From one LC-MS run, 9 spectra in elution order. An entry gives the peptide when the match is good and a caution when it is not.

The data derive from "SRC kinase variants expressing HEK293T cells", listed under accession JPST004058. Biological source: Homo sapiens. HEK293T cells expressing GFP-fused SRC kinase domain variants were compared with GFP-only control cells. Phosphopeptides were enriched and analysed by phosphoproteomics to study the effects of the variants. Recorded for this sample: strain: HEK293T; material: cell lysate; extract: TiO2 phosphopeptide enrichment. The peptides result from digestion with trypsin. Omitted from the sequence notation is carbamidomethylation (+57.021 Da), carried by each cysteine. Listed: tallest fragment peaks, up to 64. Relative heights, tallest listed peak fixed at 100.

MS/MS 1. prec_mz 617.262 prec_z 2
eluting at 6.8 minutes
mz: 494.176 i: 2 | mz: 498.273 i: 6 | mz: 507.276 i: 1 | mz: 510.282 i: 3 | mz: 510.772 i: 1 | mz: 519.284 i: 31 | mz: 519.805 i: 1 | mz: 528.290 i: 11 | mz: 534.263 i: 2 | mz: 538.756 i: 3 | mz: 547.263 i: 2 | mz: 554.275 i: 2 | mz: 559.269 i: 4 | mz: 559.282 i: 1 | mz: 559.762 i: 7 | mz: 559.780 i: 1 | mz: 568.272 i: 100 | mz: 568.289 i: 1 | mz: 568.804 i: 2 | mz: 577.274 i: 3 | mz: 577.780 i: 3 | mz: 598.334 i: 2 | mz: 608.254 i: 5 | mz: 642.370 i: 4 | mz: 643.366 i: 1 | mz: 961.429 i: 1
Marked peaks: b(4)-H3PO4 494.176, y(4)-NH3 528.290, p-H3PO4 2+ 568.272, p-H2O 2+ 608.254, y(5) 642.370, b(8)-H3PO4 961.429
Candidate: S[+79.9663]RST[+79.9663]PVRDR 0.45; S[+79.9663]RS[+79.9663]TPVRDR 0.30; SRS[+79.9663]T[+79.9663]PVRDR 0.15

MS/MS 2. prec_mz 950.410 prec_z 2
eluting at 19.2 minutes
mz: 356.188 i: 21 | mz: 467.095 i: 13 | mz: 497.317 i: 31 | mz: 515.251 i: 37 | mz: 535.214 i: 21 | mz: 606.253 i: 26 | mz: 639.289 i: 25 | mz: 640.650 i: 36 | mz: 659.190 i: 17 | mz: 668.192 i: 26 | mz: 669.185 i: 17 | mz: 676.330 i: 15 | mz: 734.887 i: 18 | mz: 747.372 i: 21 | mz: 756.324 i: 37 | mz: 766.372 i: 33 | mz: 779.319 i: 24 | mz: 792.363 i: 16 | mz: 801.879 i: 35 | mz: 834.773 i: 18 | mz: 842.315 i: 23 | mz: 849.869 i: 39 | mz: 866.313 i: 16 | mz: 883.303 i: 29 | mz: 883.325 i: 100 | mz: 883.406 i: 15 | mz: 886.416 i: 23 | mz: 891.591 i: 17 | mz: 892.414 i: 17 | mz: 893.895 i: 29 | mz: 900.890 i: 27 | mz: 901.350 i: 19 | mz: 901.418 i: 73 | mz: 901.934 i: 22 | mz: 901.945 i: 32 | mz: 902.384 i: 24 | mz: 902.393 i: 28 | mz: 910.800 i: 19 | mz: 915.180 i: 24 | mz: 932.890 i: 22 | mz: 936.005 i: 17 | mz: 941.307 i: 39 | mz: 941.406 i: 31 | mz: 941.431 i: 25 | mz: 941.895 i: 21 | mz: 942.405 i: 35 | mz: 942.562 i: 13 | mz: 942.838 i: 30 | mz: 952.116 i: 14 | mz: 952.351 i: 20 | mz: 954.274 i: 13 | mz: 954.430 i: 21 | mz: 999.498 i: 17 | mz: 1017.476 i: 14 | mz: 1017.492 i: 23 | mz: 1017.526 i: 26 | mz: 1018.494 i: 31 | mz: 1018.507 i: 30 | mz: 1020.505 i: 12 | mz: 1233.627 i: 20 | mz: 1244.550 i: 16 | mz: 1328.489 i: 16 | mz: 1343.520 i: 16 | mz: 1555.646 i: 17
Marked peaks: b(6) 668.192, y(6) 676.330, y(14) 2+ 766.372, y(15) 2+ 849.869, b(8) 883.325, p-H3PO4 2+ 901.418, p-H2O 2+ 941.406, p-NH3 2+ 941.895, y(9)-H2O 999.498, y(9) 1017.492
Candidate: NSS[+79.9663]PSDSKPPFSQGQEK 0.70; NS[+79.9663]SPSDSKPPFSQGQEK 0.10; anything else 0.20

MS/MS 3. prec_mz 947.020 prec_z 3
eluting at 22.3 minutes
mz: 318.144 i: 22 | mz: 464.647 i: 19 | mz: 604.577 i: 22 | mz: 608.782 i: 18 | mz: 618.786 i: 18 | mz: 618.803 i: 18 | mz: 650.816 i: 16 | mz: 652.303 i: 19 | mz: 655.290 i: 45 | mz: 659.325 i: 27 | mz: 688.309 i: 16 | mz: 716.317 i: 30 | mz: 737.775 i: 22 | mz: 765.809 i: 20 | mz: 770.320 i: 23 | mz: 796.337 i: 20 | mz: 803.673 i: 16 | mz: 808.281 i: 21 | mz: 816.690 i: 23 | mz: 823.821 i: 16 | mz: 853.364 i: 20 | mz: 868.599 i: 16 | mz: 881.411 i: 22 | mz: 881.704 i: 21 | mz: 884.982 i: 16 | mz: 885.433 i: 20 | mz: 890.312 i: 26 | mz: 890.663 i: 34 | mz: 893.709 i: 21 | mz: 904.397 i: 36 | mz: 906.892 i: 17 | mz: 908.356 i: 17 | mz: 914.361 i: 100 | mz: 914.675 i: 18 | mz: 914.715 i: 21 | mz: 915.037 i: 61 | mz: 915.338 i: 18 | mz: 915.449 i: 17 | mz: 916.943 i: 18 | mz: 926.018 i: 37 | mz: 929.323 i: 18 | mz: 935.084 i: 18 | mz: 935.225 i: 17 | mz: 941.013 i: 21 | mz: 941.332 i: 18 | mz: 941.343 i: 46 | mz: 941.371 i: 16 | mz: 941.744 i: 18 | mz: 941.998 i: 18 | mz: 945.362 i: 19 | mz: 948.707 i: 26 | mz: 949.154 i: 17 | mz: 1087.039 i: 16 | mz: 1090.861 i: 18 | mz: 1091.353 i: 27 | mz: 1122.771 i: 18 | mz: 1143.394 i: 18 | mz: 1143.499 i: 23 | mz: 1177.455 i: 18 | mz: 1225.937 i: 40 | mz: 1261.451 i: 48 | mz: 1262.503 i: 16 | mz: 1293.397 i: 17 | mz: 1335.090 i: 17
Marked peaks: b(3) 318.144, y(5) 655.290, b(7) 659.325, y(6) 770.320, y(7)-H2O 853.364, b(9) 885.433, y(22) 3+ 890.312, p-H3PO4 3+ 914.361, p-H2O 3+ 941.013, p-NH3 3+ 941.343, y(17) 2+ 1090.861, y(17) 2+ isotope 1091.353, b(20) 2+ 1143.394, y(20) 2+ 1225.937, y(21) 2+ 1261.451
Candidate: GLM[+15.9949]AGGRPEGQY[+79.9663]S[+79.9663]EDEDTDTDEYK 0.40; GLM[+15.9949]AGGRPEGQY[+79.9663]SEDEDT[+79.9663]DTDEYK 0.25; GLM[+15.9949]AGGRPEGQYS[+79.9663]EDEDT[+79.9663]DTDEYK 0.25

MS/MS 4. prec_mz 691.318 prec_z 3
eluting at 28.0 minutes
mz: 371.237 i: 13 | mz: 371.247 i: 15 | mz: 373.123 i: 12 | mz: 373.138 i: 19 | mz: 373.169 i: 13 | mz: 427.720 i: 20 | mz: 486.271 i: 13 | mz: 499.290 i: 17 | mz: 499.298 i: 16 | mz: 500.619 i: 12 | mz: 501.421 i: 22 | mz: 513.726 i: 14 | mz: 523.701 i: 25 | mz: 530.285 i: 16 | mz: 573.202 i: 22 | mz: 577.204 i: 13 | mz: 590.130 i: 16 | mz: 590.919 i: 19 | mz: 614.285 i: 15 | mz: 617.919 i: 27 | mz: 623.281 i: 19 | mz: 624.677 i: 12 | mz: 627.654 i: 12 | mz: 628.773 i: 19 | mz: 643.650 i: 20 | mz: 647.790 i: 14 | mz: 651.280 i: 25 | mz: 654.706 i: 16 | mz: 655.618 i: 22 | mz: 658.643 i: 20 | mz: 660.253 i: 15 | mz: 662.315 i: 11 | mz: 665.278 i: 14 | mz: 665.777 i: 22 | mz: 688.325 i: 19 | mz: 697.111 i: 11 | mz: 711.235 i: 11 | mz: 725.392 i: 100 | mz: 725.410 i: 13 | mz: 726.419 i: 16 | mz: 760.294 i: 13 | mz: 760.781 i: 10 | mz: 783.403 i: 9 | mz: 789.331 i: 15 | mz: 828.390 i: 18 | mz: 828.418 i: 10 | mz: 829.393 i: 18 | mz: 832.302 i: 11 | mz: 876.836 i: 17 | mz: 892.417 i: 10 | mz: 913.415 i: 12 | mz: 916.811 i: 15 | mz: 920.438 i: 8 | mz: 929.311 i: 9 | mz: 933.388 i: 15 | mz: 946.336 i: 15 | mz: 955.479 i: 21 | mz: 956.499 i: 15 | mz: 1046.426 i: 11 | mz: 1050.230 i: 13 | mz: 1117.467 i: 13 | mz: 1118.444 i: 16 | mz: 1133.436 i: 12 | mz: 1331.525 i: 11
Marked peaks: y(3) 371.237, y(7) 2+ 427.720, y(4) 499.298, b(10)-H2O 2+ 665.278, b(10)-NH3 2+ 665.777, y(6) 725.392, b(6) 828.390, b(6) isotope 829.393, y(8) 955.479, b(8) 1117.467
Candidate: KLEY[+79.9663]TICETEPEQPVR 0.90
Chemical formula: C86H139N22O33PS
Cleavages seen: 6 of 15
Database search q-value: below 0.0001

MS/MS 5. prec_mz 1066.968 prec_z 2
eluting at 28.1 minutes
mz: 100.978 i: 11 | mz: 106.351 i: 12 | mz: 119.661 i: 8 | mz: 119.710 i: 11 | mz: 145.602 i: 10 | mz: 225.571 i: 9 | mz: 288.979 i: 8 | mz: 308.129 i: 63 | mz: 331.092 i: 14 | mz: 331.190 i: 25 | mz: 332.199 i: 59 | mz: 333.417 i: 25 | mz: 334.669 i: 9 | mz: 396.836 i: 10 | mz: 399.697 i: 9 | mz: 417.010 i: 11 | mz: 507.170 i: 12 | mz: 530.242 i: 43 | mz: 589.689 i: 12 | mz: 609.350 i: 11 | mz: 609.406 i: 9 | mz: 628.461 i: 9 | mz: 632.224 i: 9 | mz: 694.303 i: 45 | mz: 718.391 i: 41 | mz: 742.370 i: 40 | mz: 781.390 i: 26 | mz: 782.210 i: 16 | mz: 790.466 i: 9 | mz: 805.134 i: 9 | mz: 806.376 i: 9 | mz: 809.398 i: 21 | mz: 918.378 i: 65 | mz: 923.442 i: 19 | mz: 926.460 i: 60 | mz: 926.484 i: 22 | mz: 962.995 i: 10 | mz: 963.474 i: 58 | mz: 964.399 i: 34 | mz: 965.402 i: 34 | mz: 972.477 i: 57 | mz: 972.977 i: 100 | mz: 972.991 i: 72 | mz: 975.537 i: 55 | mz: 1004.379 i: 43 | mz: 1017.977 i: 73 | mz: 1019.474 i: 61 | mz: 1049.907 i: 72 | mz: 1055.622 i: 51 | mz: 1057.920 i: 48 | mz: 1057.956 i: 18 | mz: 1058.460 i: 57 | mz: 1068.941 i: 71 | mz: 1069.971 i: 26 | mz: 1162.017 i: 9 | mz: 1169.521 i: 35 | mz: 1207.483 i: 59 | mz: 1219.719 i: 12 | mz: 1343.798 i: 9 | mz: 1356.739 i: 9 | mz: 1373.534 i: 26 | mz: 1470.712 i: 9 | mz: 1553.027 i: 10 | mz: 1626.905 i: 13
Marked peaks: b(5) 530.242, y(8) 742.370, b(8)-H3PO4 809.398, b(10)-H3PO4 923.442, y(10) 926.460, b(9) 964.399, b(9) isotope 965.402, b(10)-NH3 1004.379, p-H3PO4 2+ 1017.977, p-H2O 2+ 1057.956, p-NH3 2+ 1058.460, b(12) 1207.483, b(14)-H2O 1373.534
Candidate: ANLACS[+79.9663]PLGGGEPSPGAGEPSK 0.90
Chemical formula: C85H138N25O35PS
Cleavages seen: 4 of 21
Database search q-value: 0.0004

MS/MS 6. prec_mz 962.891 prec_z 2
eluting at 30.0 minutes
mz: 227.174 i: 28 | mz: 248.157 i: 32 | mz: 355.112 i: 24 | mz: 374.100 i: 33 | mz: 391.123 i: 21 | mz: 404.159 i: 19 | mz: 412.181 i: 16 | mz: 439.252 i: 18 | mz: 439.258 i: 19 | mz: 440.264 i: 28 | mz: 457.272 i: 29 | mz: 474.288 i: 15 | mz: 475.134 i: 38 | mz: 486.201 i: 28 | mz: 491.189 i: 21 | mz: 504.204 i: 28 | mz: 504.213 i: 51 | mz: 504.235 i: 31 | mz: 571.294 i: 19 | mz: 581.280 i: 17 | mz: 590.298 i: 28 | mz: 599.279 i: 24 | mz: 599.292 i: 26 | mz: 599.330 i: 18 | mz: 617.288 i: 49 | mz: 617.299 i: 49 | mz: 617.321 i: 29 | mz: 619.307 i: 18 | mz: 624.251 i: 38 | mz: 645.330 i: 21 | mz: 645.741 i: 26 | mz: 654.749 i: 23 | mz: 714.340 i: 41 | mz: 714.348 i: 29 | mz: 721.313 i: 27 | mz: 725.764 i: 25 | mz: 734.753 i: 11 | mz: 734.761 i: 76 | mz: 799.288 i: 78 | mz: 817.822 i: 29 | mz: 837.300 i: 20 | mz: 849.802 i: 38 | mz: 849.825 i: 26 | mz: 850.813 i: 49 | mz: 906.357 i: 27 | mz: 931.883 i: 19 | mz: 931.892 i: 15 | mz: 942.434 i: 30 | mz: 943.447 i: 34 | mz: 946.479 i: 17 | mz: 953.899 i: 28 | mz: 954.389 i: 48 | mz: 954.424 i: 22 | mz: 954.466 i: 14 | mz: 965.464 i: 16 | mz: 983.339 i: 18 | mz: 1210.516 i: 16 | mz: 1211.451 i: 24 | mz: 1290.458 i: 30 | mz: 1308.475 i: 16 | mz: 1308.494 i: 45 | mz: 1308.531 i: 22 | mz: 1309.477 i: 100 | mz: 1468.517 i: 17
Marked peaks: b(2) 227.174, y(2) 248.157, b(4)-H2O 439.258, b(4) 457.272, y(3) 491.189, internal LTEC 504.213, b(5)-H2O 599.292, b(5) 617.299, y(10)-H2O 2+ 645.741, y(10) 2+ 654.749, b(6) 714.348, y(11)-H2O 2+ 725.764, y(11) 2+ 734.761, y(12) 2+ 799.288, y(13) 2+ 849.802, y(14) 2+ 906.357, b(8) 942.434, p-H2O 2+ 953.899, p-NH3 2+ 954.389, y(7) 983.339, y(9) 1211.451, y(10)-H2O 1290.458, y(10) 1308.494, y(11) 1468.517
Candidate: LLTECPPMM[+15.9949]DTEY[+79.9663]TK 0.95; LLTECPPM[+15.9949]MDTEY[+79.9663]TK 0.05
Chemical formula: C78H126N17O31PS3
Cleavages seen: 9 of 14
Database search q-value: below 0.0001

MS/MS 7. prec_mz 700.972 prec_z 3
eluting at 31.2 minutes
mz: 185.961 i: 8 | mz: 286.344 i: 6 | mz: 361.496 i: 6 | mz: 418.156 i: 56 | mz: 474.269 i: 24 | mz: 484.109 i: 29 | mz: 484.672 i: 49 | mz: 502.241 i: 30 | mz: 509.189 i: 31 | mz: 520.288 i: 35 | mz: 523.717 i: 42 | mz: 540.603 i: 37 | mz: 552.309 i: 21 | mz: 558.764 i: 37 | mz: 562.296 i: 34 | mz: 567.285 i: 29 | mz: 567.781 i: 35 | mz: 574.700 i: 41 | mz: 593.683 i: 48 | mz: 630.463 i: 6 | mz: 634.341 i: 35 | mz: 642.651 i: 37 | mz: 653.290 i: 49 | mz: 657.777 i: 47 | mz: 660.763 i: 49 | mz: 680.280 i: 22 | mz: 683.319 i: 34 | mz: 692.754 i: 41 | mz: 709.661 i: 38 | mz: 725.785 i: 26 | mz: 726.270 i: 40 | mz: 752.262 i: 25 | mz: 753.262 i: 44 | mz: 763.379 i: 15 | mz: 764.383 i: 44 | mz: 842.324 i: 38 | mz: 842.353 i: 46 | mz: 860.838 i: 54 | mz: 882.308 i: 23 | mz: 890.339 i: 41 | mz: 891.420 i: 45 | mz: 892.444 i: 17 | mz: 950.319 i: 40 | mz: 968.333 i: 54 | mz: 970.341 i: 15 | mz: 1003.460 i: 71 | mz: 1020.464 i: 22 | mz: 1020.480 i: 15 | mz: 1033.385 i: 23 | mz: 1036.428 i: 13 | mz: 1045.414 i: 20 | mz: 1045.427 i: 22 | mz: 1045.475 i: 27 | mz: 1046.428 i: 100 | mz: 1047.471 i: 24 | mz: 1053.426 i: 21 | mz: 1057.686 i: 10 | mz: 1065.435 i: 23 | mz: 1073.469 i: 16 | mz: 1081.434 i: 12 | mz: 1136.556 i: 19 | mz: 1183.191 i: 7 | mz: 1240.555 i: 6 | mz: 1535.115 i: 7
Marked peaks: b(7) 2+ 484.672, y(4) 520.288, y(9)-NH3 2+ 558.764, y(9) 2+ 567.285, y(9) 2+ isotope 567.781, y(5) 634.341, b(10)-H2O 2+ 660.763, b(11)-NH3 2+ 725.785, b(5) 752.262, y(6) 763.379, y(7) 891.420, b(7)-H2O 950.319, b(7) 968.333, y(8)-NH3 1003.460, y(8) 1020.480, a(8) 1053.426, b(8) 1081.434
Candidate: LHEEY[+79.9663]ESLEQENTMLR 0.90
Chemical formula: C85H134N23O35PS
Cleavages seen: 7 of 15
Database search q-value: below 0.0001

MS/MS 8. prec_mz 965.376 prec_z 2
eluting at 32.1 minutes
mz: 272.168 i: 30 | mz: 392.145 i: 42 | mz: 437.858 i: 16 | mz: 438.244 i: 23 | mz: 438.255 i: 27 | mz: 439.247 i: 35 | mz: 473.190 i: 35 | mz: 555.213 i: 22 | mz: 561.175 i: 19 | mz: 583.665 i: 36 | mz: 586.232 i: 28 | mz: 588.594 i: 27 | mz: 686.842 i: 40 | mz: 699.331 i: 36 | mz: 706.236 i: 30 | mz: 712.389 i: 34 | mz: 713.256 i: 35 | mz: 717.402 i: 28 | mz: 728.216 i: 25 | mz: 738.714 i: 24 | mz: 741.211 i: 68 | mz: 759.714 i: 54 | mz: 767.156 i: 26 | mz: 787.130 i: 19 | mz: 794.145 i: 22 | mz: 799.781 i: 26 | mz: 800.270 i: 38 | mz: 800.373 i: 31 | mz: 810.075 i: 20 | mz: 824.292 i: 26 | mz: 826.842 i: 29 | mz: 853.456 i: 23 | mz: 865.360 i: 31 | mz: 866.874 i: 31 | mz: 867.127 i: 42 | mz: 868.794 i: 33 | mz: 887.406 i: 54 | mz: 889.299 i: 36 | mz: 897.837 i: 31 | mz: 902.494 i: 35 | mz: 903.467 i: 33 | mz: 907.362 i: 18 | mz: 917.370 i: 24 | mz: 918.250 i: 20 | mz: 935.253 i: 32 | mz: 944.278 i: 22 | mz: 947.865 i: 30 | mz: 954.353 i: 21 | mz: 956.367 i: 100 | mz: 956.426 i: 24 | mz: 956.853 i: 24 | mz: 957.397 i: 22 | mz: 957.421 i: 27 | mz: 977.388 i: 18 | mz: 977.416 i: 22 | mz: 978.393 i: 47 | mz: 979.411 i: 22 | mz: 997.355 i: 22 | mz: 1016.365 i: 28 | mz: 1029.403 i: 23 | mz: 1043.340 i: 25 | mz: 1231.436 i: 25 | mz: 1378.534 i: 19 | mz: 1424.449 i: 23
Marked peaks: y(2) 272.168, b(4) 555.213, y(4) 586.232, y(5) 699.331, y(6) 800.373, y(7) 887.406, p-H2O 2+ 956.367, p-NH3 2+ 956.853, b(8) 1043.340, b(10) 1231.436
Candidate: YDFEDDEESTIY[+79.9663]APR 0.90
Chemical formula: C81H113N18O35P
Cleavages seen: 6 of 14
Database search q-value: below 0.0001

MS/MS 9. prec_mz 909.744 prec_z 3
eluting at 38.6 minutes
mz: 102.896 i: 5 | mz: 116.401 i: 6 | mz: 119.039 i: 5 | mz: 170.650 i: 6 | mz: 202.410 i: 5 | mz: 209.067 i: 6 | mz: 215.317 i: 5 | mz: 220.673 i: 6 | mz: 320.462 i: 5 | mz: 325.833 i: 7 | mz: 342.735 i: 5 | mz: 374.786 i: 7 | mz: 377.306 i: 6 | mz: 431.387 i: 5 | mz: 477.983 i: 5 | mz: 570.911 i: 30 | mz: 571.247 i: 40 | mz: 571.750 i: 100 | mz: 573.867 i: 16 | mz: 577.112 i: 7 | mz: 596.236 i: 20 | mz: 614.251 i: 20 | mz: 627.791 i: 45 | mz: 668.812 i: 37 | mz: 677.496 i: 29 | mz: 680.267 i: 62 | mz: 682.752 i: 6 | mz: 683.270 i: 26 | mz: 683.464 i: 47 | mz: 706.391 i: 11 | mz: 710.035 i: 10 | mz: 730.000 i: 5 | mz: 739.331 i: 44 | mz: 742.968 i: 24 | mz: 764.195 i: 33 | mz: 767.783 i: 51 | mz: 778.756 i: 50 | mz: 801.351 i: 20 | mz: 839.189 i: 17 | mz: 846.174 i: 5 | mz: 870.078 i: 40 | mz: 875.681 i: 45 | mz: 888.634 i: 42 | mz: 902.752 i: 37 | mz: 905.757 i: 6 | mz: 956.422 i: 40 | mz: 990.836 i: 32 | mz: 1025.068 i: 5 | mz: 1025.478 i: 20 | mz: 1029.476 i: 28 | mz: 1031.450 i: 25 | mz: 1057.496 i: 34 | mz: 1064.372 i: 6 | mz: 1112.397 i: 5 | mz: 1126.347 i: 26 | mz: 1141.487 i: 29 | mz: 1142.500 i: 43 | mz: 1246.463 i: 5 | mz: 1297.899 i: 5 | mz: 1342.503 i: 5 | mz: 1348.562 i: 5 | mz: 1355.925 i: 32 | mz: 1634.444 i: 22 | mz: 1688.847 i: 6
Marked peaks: y(9) 2+ 571.247, b(7)-H2O 596.236, b(7) 614.251, y(10) 2+ 627.791, b(8)-H2O 683.270, y(6) 801.351, y(9) 1141.487
Candidate: GANDQGASGALSSDLELPENPY[+79.9663]SQVK 0.60; anything else 0.40